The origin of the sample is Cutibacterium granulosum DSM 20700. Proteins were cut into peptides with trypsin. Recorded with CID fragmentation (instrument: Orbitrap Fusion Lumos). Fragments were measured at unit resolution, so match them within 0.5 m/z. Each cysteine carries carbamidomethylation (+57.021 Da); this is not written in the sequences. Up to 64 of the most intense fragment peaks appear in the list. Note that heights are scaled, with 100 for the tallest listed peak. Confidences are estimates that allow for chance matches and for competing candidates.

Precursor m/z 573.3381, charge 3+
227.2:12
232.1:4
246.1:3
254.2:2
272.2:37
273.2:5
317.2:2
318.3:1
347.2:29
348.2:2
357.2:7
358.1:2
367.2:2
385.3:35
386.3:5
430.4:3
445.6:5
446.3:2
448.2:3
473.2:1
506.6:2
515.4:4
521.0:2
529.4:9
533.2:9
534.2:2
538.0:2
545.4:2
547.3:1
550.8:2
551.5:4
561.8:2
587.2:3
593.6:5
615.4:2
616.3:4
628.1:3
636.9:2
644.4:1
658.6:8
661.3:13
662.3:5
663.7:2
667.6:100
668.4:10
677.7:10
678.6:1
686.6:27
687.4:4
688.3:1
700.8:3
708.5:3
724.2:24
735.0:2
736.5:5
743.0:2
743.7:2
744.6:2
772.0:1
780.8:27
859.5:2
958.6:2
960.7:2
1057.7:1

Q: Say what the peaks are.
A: y12++ 667.6, b3 272.2, b4 385.3, y3 347.2, y14++ 780.8, b13++ 686.6, y13++ 724.2, y6 661.3, b13-H2O++ 677.7, y5 533.2, b10++ 529.4, b4 isotope 386.3, b11++ 593.6, y6 isotope 662.3, y2 232.1, b7 708.5, y4 446.3, b12++ 636.9, b4-H2O 367.2, b9 958.6, y5 isotope 534.2

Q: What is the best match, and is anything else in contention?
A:
#1 SALLPILHLVQSVDGR (0.99)

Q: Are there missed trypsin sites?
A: No missed cleavages.

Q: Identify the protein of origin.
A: NADH dehydrogenase (H641_05898, U1EXH4), residues 52 to 67.